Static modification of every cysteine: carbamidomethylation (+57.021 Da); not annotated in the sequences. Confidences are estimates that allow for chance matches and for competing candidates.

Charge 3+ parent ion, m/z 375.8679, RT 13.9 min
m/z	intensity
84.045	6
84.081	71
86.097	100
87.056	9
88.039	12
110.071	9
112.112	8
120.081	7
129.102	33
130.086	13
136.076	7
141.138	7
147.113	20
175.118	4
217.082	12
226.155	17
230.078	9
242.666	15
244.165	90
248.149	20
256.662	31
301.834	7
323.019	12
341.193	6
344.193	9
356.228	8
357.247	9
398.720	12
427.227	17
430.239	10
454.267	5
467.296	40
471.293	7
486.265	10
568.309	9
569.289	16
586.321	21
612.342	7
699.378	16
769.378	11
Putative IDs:
* TDIPSSAIHGK - 99%
Molecular formula: C48H80N14O17
Mass error: -0.6 ppm
Intensity explained: 42%
Bonds covered: 6 of 10
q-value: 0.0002
Protein: Uncharacterized protein (SMACR_07498, A0A8S8ZW88)
Residues whose order the peaks leave open: T1-D2, S6-I8, H9-G10
Peaks accounted for:
84.045	6	none
84.081	71	K-NH3 immonium
86.097	100	L/I immonium
87.056	9	none
88.039	12	D immonium
110.071	9	H immonium
112.112	8	none
120.081	7	none
129.102	33	y1-H2O
130.086	13	y1-NH3
136.076	7	none
141.138	7	none
147.113	20	y1
175.118	4	none
217.082	12	b2
226.155	17	none
230.078	9	none
242.666	15	none
244.165	90	none
248.149	20	none
256.662	31	none
301.834	7	none
323.019	12	none
341.193	6	y3
344.193	9	none
356.228	8	none
357.247	9	none
398.720	12	y8^2
427.227	17	none
430.239	10	none
454.267	5	none
467.296	40	none
471.293	7	none
486.265	10	none
568.309	9	none
569.289	16	none
586.321	21	none
612.342	7	y6
699.378	16	y7
769.378	11	none

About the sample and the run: Species sampled: Sordaria macrospora. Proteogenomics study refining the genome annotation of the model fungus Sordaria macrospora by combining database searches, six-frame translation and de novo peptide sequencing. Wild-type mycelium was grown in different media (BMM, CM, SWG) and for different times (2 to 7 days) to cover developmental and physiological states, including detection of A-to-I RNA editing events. Sample conditions: strain: R19027 (wild type); genotype: wild type; genome: PRJNA391581; material: mycelium; time: 7 days; medium: BMM liquid medium; method: trypsin digestion, pH 8. Peptides were generated by digestion with trypsin.